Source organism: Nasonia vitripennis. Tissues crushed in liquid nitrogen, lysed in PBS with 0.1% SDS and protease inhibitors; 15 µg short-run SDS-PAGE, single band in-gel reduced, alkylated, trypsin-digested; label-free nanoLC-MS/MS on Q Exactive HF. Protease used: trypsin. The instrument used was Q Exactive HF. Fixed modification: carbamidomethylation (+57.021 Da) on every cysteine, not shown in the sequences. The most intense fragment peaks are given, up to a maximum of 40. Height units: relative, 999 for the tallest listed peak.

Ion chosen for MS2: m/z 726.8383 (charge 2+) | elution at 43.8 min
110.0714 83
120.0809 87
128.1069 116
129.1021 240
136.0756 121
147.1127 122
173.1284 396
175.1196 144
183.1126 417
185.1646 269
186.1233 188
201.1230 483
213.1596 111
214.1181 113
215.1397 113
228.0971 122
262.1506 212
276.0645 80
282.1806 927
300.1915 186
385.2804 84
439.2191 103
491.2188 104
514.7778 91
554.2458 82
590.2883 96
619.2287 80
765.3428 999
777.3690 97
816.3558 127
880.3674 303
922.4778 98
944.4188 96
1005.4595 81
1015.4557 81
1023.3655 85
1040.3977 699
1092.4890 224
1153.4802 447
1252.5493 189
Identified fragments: 147.1127 is y1 +K; 439.2191 is y3 +YE; 554.2458 is y4 +D; 765.3428 is y6 +PN; 880.3674 is y7 +D; 1040.3977 is y8 +C; 1153.4802 is y9 +I; 1252.5493 is y10 +V; 201.1230 is b2 +VT; 300.1915 is b3 +V; 129.1021 is y1-18; 1023.3655 is y8-17; 183.1126 is b2-18; 282.1806 is b3-18; 173.1284 is a2; 185.1646 is VI-28 internal; 213.1596 is VI internal; 276.0645 is CD internal; 136.0756 is immonium Y
Best hit: VTVICDPNDYEK
Estimated confidence: secure
Lower-ranked matches: nothing close
Modified residues: only the fixed ones; Formula: C62H97N15O23S; Precursor error: +1.2 ppm; Explained intensity: 72%; Bonds covered: 8 of 11; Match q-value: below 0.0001; Protein: Bifunctional purine biosynthesis protein ATIC (100116524, A0A7M7IVY6); Protein positions: 143-154; Species: Nasonia vitripennis; Precursor neutral mass: 1451.662 Da